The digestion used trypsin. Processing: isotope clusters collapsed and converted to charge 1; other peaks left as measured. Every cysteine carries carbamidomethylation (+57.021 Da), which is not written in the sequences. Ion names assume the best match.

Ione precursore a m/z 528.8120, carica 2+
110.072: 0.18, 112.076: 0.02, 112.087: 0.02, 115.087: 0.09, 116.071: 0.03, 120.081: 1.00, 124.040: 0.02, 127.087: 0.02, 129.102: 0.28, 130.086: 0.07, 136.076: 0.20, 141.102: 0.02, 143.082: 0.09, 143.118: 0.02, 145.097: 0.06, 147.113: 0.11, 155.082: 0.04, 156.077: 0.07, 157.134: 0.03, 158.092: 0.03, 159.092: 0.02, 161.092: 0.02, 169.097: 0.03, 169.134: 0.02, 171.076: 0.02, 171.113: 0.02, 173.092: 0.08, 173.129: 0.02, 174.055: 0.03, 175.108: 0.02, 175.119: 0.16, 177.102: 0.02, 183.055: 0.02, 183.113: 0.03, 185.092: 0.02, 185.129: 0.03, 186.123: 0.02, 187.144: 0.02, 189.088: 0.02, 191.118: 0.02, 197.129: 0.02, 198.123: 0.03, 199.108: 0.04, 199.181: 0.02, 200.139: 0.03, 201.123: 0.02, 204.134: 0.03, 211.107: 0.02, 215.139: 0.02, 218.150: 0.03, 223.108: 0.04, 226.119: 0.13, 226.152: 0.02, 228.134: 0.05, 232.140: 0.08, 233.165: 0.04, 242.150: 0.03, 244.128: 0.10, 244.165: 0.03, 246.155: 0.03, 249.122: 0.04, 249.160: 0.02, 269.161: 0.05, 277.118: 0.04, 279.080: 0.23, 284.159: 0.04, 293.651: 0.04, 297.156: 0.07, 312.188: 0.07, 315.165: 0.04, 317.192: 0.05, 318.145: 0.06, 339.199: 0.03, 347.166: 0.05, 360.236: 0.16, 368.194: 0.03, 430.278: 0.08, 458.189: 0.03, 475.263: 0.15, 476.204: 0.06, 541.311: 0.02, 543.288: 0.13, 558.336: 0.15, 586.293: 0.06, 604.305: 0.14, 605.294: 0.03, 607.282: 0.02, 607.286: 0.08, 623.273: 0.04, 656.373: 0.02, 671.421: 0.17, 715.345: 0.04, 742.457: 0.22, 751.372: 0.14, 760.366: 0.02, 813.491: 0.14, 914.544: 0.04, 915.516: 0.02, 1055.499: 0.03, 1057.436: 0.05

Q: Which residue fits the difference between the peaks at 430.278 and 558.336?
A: The peaks are 128.058 apart, matching glutamine (Q) with residue mass 128.059.

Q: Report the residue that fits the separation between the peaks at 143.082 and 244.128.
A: Gap: 101.046 | Match: threonine (T) | Residue mass: 101.048

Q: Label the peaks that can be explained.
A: 175.119 y1+ +R, 246.155 y2+ +A, 317.192 y3+ +A, 430.278 y4+ +L, 558.336 y5+ +Q, 671.421 y6+ +L, 742.457 y7+ +A, 813.491 y8+ +A, 914.544 y9+ +T, 143.082 b2+ +AA, 244.128 b3+ +T, 315.165 b4+ +A, 158.092 y1-NH3+, 541.311 y5-NH3+, 226.119 b3-H2O+, 297.156 b4-H2O+, 368.194 b5-H2O+, 115.087 a2+, 112.087 immonium R-NH3

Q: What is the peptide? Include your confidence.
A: AATAALQLAAR [almost certain]